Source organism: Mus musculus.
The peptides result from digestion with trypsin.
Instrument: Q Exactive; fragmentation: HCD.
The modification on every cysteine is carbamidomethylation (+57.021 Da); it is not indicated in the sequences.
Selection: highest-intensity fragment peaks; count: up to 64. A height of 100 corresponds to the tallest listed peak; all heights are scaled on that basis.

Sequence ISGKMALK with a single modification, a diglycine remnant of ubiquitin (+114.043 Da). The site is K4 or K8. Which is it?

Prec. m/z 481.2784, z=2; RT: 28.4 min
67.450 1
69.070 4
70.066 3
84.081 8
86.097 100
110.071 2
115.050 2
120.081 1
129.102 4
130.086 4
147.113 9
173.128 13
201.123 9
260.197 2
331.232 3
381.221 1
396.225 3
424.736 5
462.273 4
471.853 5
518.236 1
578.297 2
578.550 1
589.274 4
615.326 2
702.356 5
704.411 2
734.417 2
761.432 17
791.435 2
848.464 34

Position of the modification: K4. Written out: ISGK(gg)MALK. The assignment to K4 agrees with y1 at 147.113, y4 at 462.273 and b6 at 702.356, while the assignment to K8 does not.

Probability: 0.99
Peak annotations: imm L/I 86.097; y7 848.464; y6 761.432; a2 173.128; y1 147.113; b2 201.123; imm K-NH3 84.081; y7^2+ 424.736; b6 702.356; y1-H2O 129.102; y4 462.273; y1-NH3 130.086; y3 331.232; y2 260.197; y5 704.411; int SGK(gg)M 518.236; y6^2+ 381.221